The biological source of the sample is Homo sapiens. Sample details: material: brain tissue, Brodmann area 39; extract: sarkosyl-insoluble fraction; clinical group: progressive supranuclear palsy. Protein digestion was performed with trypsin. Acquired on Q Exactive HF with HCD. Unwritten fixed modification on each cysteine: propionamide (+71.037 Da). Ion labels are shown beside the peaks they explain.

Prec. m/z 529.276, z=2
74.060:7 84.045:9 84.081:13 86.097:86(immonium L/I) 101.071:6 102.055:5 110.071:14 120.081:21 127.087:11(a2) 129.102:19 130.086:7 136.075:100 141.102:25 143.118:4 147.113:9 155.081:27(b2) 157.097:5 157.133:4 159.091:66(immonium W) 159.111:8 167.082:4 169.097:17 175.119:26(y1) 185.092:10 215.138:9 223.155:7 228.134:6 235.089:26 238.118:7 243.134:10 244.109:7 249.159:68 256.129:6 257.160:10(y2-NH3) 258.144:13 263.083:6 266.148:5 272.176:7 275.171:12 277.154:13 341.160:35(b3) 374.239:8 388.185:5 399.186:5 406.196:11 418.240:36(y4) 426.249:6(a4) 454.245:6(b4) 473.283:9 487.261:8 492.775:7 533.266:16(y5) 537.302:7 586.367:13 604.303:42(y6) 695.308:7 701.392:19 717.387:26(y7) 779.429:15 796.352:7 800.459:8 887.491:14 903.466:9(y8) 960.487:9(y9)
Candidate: PGWLADGSVR 0.99
Formula: C47H72N14O14
Share of listed intensity explained: 39%
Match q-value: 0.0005
Peptide ends: one end was not made by the enzyme